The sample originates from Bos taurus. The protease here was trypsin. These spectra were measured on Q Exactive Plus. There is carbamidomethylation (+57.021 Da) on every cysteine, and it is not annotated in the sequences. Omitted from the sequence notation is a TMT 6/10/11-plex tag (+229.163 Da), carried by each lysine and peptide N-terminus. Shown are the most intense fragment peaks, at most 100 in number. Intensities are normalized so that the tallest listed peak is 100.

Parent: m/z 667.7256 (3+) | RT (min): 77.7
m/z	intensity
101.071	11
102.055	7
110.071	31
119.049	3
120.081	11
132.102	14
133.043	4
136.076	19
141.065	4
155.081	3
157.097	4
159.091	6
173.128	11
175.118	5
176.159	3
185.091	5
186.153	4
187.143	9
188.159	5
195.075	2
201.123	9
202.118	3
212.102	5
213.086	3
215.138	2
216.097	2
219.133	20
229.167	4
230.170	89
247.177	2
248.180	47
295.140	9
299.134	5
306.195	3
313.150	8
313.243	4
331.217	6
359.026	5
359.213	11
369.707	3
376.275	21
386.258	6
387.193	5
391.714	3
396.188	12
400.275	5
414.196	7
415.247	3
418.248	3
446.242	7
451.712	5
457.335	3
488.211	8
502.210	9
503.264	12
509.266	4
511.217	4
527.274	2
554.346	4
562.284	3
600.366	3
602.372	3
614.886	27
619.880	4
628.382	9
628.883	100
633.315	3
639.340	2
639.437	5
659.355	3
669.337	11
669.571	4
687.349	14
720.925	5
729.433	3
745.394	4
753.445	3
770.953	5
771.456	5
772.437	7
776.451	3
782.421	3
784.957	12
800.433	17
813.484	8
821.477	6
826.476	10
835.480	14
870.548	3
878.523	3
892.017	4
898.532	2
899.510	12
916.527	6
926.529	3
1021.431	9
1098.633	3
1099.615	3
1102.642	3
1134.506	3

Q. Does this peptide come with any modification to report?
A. No, none.

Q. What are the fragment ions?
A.
| m/z | ion |
|---|---|
| 132.10 | y1 |
| 219.13 | y2 |
| 359.21 | b1 |
| 446.24 | b2 |
| 503.26 | b3 |
| 687.35 | b5 |
| 800.43 | b6 |
| 899.51 | b7 |
| 628.88 | b8^2+ |
| 720.93 | b10^2+ |
| 784.96 | b11^2+ |
| 835.48 | b12^2+ |
| 892.02 | b13^2+ |
| 201.12 | y2-H2O |
| 669.34 | b5-H2O |
| 782.42 | b6-H2O |
| 619.88 | b8-H2O^2+ |
| 776.45 | b11-NH3^2+ |
| 826.48 | b12-H2O^2+ |
| 926.53 | b14-H2O^2+ |
| 331.22 | a1 |
| 418.25 | a2 |
| 659.36 | a5 |
| 772.44 | a6 |
| 295.14 | int PSQ-H2O |
| 313.15 | int PSQ |
| 414.20 | int PSQT |
| 101.07 | imm. Q |
| 102.06 | imm. E |
| 230.17 | whole tag |

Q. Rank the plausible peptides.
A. ESGPSLVKPSQTLSL, 0.99

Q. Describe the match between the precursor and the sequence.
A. The calculated value is m/z 667.7259, and the resulting error is -0.5 ppm.